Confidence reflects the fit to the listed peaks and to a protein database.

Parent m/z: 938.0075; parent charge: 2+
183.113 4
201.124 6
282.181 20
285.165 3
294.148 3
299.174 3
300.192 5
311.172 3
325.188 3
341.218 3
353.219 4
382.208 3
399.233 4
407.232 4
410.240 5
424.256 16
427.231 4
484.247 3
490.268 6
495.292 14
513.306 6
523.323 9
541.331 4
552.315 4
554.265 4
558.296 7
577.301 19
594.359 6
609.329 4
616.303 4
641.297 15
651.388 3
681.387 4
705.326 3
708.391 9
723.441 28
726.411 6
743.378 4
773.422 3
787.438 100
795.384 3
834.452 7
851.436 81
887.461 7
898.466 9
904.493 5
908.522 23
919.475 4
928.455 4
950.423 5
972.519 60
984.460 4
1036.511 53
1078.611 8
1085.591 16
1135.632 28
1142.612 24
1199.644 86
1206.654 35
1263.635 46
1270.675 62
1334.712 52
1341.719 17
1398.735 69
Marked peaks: {"y2": 294.15, "y3": 407.23, "y4": 554.27, "y5": 641.30, "y7": 851.44, "y9": 1036.51, "y12": 1263.64, "b2": 201.12, "b3": 300.19, "b6": 541.33, "b9": 726.41, "y4-CH4SO": 490.27, "y5-CH4SO": 577.30, "y7-CH4SO": 787.44, "y9-CH4SO": 972.52, "y10-CH4SO": 1085.59, "y11-CH4SO": 1142.61, "y12-CH4SO": 1199.64, "y13-CH4SO": 1270.68, "y14-CH4SO": 1341.72, "y15-CH4SO": 1398.74, "b2-H2O": 183.11, "b3-H2O": 282.18, "b6-H2O": 523.32, "b7-H2O": 594.36, "b8-H2O": 651.39, "internal VLGA": 341.22, "internal PLSM(+15.99)L": 558.30, "internal PLSM(+15.99)LM(+15.99)": 705.33}
Top candidate: VTVLGAAGGIGQPLSM(+15.99)LM(+15.99)K - 0.99
Chemical formula: C81H143N21O25S2
Neutral mass: 1874.000 Da

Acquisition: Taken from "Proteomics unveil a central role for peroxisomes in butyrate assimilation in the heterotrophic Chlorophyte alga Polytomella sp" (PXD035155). Species of origin: Polytomella sp. SAG 198.80. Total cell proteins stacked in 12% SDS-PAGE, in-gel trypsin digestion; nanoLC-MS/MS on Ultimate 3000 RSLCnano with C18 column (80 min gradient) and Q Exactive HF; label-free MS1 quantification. Experimental condition: strain: SAG 198.80; material: cells; medium: HBP medium with butyrate (1 gC/L); time: exponential growth phase. Proteins were cut into peptides with trypsin. Spectra were acquired on Q Exactive HF.